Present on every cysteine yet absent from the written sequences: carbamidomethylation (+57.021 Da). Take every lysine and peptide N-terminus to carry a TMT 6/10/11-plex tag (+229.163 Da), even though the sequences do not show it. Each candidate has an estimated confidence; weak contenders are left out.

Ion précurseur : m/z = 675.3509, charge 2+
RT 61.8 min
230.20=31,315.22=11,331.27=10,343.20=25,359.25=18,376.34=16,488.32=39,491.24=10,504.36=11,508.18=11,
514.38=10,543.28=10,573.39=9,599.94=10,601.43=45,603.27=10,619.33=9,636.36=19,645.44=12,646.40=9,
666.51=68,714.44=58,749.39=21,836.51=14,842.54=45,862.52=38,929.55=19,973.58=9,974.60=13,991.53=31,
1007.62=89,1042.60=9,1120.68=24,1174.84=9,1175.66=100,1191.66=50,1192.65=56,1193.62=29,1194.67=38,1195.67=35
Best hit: EELIQSMDR
How sure: secure
Calculated mass: 1348.6860 Da
Mass error: +1.0 ppm
Explained intensity: 54%
Source protein: Nuclear receptor corepressor 1 (NCOR1, O75376)
Residues: 179-187
Order not fixed by the main ion series: M7-D8
Assigned peaks: {"331.27": "a1", "359.25": "b1", "488.32": "b2", "491.24": "y4-NH3", "508.18": "y4", "573.39": "a3", "601.43": "b3", "619.33": "y5-NH3", "636.36": "y5", "666.51": "p-H2O++", "714.44": "b4", "749.39": "y6", "842.54": "b5", "862.52": "y7", "929.55": "b6", "973.58": "y8-H2O", "974.60": "y8-NH3", "991.53": "y8", "1042.60": "b7-H2O", "1175.66": "b8"}

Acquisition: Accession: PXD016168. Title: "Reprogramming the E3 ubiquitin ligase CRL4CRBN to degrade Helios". The specimen is from Homo sapiens. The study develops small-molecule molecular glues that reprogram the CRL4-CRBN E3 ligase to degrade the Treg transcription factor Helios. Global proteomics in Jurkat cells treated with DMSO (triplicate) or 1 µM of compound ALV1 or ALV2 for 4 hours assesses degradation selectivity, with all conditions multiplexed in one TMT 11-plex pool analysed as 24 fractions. Experimental condition: run type: fraction series; strain: Jurkat; material: cells; health: T-cell acute lymphoblastic leukemia cell line; time: 4 hours; tmt channels: vehicle (DMSO) x3, ALV1 1 µM, ALV2 1 µM; fraction: 22. The proteins were cleaved with trypsin. Spectra were acquired by CID fragmentation; the instrument was Orbitrap Fusion Lumos. The fragment scans are low resolution (about ±0.5 m/z).